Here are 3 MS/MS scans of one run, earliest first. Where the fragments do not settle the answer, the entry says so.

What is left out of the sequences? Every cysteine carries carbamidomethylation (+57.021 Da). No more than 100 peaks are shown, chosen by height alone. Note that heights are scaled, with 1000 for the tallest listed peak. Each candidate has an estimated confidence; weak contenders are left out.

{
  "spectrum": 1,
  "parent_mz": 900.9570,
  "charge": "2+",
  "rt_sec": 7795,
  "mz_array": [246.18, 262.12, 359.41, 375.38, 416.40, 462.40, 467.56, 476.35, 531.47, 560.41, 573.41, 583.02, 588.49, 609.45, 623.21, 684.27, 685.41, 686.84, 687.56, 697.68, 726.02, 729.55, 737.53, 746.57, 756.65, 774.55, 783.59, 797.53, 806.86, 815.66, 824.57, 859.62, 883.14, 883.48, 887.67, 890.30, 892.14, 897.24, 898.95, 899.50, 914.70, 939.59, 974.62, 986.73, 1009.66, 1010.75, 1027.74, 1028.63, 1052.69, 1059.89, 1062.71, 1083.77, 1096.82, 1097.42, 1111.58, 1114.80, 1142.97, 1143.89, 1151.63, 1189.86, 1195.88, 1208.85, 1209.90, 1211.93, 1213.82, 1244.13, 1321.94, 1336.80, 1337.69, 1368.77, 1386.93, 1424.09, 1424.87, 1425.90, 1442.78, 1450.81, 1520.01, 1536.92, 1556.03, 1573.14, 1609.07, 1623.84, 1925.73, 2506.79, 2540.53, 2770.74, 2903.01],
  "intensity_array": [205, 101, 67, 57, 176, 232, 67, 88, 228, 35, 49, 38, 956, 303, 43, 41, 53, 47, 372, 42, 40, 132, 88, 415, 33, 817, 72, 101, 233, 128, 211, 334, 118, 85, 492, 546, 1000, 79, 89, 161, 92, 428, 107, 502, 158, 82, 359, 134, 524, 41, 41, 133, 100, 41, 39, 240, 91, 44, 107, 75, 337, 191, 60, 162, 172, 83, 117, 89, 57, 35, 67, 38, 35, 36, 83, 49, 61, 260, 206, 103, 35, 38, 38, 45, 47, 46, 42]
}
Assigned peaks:
* 890.30 = precursor-H2O^2
* 1052.69 = y9
* 939.59 = y8
* 746.57 = b7
* 859.62 = b8
* 609.45 = y5
* 1536.92 = b14
* 806.86 = y14^2
* 462.40 = y4
* 824.57 = y7
* 1208.85 = y11
* 729.55 = b7-NH3
* 1321.94 = y12
* 974.62 = b9
* 1151.63 = y10
* 262.12 = y2
* 1336.80 = b12
* 737.53 = y6
* 1189.86 = b11
* 1520.01 = b14-NH3
* 1209.90 = y11+i
* 375.38 = y3
* 1337.69 = b12+i
* 573.41 = b5-NH3
* 1623.84 = b15
Matches:
1. NAYQIGVLDSQFSLSR with an M+3 precursor (confidence 0.99)

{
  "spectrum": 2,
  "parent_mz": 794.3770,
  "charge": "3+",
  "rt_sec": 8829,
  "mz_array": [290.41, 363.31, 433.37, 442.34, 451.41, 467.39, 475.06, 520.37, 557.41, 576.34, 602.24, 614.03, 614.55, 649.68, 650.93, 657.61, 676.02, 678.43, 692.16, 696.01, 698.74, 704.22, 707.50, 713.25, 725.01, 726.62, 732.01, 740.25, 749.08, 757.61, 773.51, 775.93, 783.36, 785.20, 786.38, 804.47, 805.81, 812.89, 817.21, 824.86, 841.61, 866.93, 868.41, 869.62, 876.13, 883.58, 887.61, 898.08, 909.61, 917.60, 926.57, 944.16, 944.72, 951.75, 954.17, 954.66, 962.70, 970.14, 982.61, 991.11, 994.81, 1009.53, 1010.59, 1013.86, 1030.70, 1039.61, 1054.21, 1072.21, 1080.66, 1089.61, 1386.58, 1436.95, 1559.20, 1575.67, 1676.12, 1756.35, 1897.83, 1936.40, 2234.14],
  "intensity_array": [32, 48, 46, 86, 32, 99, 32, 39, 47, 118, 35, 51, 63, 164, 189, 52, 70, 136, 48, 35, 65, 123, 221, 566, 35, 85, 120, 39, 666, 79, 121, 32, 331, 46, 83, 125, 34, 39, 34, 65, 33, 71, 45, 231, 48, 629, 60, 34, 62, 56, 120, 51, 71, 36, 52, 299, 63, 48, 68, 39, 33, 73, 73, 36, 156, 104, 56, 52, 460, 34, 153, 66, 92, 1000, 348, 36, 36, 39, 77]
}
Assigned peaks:
* 749.08 = b17^2
* 883.58 = y7
* 713.25 = b16^2
* 954.66 = y8
* 649.68 = b14^2
* 1030.70 = b11
* 732.01 = y14^2
* 442.34 = y7^2
* 786.38 = y6
* 982.61 = y19^2
* 917.60 = b10
* 657.61 = y5
* 614.03 = b13^2
* 363.31 = y3
* 740.25 = b17-H2O^2
Matches:
1. MGGLGDSIADLPVAGAAPEYMSEK with an M+2 precursor (confidence 0.90)

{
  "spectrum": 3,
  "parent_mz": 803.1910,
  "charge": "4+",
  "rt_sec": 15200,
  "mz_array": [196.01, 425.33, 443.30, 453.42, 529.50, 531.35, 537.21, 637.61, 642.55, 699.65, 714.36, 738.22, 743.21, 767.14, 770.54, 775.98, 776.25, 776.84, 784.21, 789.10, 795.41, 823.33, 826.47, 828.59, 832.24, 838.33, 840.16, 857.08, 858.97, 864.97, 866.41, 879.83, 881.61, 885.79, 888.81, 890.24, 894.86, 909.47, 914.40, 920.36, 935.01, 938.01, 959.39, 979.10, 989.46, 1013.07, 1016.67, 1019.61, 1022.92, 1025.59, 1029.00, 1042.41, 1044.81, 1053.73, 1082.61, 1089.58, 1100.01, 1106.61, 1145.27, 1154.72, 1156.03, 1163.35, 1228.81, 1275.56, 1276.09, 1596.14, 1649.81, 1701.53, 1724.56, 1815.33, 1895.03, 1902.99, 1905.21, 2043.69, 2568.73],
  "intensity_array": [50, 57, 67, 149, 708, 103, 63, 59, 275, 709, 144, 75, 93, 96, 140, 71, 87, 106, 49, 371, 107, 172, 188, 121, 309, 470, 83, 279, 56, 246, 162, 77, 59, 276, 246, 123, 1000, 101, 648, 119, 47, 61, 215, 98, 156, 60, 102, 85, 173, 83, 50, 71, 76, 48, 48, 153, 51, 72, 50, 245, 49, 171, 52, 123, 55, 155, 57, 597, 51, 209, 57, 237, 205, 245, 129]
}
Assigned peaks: none
Matches: unknown

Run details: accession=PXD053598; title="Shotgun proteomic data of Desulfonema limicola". Sample species: Desulfonema limicola str. Jadebusen. Proteogenomic study of substrate-dependent catabolic and regulatory networks in the sulfate-reducing family Desulfobacteraceae. This dataset covers shotgun proteomes (soluble fraction) of Desulfonema limicola grown anaerobically with different organic substrates, here butyrate and a fatty acid mix, in biological replicates. Cell pellets lysed in urea/thiourea buffer, reduced, alkylated, trypsin in-solution digest; 1 µg peptides on nanoRSLC trap plus 25 cm C18 column, 240-min gradient, captive spray ESI positive, amaZon speed ETD ion trap, top-20 MS/MS. Digestion enzyme: trypsin. Mass spectrometer: Bruker Daltonics amaZon series. Fragments were measured at unit resolution, so match them within 0.5 m/z.